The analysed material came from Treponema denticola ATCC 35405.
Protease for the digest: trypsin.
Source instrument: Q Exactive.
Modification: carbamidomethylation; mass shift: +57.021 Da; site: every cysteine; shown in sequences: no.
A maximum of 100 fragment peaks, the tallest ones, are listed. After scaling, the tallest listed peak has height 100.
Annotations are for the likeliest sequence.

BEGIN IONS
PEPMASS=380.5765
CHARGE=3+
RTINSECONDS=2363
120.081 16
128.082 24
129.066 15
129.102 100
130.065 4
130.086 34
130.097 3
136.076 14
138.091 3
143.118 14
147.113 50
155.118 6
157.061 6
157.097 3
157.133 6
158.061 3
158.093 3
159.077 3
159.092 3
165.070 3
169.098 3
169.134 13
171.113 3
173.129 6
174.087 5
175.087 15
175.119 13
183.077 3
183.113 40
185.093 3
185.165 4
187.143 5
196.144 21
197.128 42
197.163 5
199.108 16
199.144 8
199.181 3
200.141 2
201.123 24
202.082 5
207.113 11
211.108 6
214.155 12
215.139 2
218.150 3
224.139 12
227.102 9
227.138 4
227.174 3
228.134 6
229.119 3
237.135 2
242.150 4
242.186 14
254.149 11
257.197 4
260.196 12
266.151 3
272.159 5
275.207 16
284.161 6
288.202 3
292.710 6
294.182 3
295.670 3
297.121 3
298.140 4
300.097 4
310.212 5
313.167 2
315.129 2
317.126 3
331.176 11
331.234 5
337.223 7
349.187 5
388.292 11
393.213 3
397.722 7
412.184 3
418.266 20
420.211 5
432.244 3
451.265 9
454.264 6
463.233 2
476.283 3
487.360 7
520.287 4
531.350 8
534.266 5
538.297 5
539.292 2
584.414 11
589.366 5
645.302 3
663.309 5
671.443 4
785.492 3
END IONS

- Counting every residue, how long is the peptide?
  Number of residues: 10.

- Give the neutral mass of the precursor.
  The expression (m/z − 1.00728) × 3 evaluates to 1138.708 Da.

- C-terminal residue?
  Lysine, written K.

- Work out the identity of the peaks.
  y1 +K at 147.11; y2 +K at 275.21; y3 +I at 388.29; y4 +V at 487.36; y5 +P at 584.41; y5 2+ at 292.71; y6 +S at 671.44; y7 +N at 785.49; b2 +QI at 242.15; y1-H2O at 129.10; y1-NH3 at 130.09; y2-H2O at 257.20; b2-H2O at 224.14; b3-H2O at 337.22; b4-H2O at 451.27; b5-H2O at 538.30; a2 at 214.16; internal SPV-H2O at 266.15; internal SPV at 284.16; internal PVI at 310.21

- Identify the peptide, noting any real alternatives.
  - QILNSPVIKK (prob. 99%)

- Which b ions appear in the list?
  b2.

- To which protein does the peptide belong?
  Uncharacterized protein (TDE_1128, Q73NM4), residues 106 to 115.

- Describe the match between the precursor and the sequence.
  The theoretical m/z is 380.5764, which gives an error of +0.2 ppm.